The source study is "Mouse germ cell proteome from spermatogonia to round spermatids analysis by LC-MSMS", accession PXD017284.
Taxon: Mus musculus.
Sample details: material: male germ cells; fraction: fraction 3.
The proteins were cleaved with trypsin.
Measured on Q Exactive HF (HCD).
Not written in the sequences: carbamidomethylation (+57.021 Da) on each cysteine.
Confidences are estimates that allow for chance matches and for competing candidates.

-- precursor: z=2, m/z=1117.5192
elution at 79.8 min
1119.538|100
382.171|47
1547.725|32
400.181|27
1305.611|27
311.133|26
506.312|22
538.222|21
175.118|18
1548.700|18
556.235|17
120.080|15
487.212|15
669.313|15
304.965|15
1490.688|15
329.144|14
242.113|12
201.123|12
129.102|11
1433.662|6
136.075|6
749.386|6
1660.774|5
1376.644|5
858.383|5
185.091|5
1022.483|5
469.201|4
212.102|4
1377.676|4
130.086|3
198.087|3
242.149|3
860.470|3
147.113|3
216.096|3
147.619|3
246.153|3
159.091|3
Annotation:
175.118  y1 +R
246.153  y2 +A
506.312  y4 +FL
749.386  y7 +AGD
1022.483  y10 +GSE
1119.538  y11 +P
1305.611  y12 +W
1376.644  y13 +A
1433.662  y14 +G
1490.688  y15 +G
1547.725  y16 +G
1660.774  y17 +L
185.091  b2 +[Acetyl]-AA
242.113  b3 +G
329.144  b4 +S
400.181  b5 +A
487.212  b6 +S
858.383  b11
311.133  b4-18
382.171  b5-18
469.201  b6-18
556.235  b7-18
669.313  b8-18
198.087  internal AGS-18
201.123  internal SL
216.096  internal AGS
120.080  imm. F
159.091  imm. W
Best candidate: [Acetyl]-AAGSASSLGGGAWPGSEAGDFLAR
Estimated probability: 99%
Modifications: acetylation on the N-terminus | Molecular formula: C96H144N28O34 | Theoretical neutral mass: 2233.0400 Da | Precursor mass error: -7.2 ppm | Intensity explained: 83% | Bond coverage: 17 of 23 | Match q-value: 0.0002 | Precursor neutral mass: 2233.024 Da